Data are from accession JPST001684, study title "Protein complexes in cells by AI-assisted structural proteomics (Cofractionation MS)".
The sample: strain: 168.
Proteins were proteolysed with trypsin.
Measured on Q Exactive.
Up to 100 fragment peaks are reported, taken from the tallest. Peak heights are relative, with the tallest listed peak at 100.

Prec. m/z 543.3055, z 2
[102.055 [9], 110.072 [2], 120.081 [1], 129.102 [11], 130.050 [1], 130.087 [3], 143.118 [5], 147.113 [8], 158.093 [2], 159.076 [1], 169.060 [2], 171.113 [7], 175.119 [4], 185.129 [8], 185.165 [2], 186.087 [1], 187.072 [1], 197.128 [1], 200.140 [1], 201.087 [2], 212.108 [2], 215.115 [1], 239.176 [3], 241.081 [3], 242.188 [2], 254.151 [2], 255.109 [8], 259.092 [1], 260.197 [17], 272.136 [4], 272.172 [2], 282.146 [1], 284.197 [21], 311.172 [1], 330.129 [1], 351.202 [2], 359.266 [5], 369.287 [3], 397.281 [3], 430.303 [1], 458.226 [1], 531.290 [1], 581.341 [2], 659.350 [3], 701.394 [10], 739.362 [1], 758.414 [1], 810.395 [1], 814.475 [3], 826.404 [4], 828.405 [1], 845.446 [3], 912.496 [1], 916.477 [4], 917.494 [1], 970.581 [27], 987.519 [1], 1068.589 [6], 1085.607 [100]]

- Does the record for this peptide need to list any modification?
  No reportable modification.

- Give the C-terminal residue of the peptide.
  Arginine (R).

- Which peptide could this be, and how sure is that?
  DRIPVVSSGR
Match probability: 0.99

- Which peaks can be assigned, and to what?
  y1-NH3 (158.093); y1 (175.119); y2-NH3 (215.115); b2-NH3 (255.109); b2 (272.136); y7^2 (351.202); b5 (581.341); y7 (701.394); y8 (814.475); y9 (970.581); p (1085.607)

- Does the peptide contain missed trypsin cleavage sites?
  Count: 1. Location: after R2.

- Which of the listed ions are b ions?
  b2 and b5.

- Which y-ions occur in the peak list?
  y1, y7, y8 and y9.